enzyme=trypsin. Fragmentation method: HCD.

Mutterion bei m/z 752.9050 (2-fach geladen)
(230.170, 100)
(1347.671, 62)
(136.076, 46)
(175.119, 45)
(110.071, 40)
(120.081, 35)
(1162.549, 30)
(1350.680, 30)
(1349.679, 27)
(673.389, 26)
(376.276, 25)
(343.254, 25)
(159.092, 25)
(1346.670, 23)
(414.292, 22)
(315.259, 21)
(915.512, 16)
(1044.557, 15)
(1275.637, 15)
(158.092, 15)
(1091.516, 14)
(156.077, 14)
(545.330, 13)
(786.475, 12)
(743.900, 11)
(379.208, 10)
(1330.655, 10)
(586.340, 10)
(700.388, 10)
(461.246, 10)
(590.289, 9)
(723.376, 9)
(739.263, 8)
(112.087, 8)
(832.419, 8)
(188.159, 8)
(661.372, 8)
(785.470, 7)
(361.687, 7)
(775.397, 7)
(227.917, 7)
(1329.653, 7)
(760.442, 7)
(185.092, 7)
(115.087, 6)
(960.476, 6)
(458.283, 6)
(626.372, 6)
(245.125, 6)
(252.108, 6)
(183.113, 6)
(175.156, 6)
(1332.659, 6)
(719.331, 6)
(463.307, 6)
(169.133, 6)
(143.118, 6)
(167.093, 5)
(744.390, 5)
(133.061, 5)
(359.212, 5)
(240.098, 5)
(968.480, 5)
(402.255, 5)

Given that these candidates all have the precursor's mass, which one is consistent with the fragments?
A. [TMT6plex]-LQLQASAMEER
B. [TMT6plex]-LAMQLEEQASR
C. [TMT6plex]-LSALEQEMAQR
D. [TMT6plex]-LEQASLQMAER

B, that is, [TMT6plex]-LAMQLEEQASR. The b and y ions that match come to 3 for A, 15 for B, 3 for C and 3 for D.

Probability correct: 0.99
Assignments: 175.119 is y1+, 461.246 is y4+, 590.289 is y5+, 719.331 is y6+, 832.419 is y7+, 960.476 is y8+, 1091.516 is y9+, 1162.549 is y10+, 343.254 is b1+, 414.292 is b2+, 545.330 is b3+, 673.389 is b4+, 786.475 is b5+, 915.512 is b6+, 1044.557 is b7+, 158.092 is y1-NH3+, 245.125 is y2-NH3+, 315.259 is a1+, 743.900 is precursor-H2O++, 744.390 is precursor-NH3++, 112.087 is imm. R-NH3, 230.170 is intact tag